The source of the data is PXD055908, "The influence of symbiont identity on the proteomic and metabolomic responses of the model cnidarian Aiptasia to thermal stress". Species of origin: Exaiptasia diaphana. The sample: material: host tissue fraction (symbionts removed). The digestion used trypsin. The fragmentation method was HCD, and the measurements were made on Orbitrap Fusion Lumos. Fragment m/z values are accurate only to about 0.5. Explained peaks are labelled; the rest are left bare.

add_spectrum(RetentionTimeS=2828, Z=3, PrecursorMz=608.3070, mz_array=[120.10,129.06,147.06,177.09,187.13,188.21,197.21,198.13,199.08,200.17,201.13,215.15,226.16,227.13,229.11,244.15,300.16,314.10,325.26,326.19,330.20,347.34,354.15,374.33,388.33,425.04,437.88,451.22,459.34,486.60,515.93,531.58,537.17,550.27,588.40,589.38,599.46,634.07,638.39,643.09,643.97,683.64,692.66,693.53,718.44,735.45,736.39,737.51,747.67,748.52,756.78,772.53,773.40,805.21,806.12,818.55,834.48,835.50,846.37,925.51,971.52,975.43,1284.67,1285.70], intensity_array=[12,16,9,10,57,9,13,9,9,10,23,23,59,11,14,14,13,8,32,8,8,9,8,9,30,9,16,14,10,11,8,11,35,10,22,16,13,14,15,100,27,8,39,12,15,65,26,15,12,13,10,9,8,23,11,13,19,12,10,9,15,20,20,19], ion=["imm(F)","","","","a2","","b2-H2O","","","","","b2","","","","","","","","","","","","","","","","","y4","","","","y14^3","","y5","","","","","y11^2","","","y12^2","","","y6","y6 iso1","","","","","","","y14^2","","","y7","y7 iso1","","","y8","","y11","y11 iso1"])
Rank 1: DVPQVPTDHVFEVNAR (firm)
PTMs: none
Formula: C80H123N23O26
Calculated mass: 1821.9010 Da
Share of listed intensity explained: 44%
Bond coverage: 8 of 15